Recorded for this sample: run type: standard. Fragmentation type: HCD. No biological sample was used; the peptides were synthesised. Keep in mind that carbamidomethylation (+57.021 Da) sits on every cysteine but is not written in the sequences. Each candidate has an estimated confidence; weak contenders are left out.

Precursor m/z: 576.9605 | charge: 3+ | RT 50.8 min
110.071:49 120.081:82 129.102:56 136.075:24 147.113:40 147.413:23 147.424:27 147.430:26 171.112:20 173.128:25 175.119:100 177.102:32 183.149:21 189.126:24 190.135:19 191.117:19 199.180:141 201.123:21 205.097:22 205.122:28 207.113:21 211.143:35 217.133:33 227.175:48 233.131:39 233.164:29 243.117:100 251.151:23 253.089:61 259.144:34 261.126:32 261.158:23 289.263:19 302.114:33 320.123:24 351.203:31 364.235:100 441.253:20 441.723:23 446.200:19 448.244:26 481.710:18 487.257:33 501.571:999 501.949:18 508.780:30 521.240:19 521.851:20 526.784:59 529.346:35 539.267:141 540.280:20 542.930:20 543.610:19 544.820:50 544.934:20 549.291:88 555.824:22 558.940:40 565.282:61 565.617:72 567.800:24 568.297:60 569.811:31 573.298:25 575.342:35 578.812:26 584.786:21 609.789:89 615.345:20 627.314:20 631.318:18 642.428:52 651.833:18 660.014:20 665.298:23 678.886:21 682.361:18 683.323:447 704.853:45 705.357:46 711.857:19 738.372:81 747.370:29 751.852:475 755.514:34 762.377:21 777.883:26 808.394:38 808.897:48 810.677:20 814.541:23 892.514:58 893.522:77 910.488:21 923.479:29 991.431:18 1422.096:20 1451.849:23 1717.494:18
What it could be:
* LLHFARMFEFFDR | confident, 99%
Mods: none
Chemical formula: C83H117N21O18S
Precursor mass error: -0.5 ppm
Explained intensity: 52%
Cleavages seen: 8 of 12
Precursor neutral mass: 1727.860 Da
Interpreted peaks:
| m/z | ion |
|---|---|
| 175.119 | y1 |
| 991.431 | y7 |
| 609.789 | y9^2 |
| 683.323 | y10^2 |
| 751.852 | y11^2 |
| 501.571 | y11^3 |
| 808.394 | y12^2 |
| 539.267 | y12^3 |
| 227.175 | b2 |
| 364.235 | b3 |
| 508.780 | b8^2 |
| 573.298 | b9^2 |
| 777.883 | b12^2 |
| 711.857 | b11-NH3^2 |
| 199.180 | a2 |
| 110.071 | imm. H |
| 120.081 | imm. F |
| 808.897 | y12^2+i |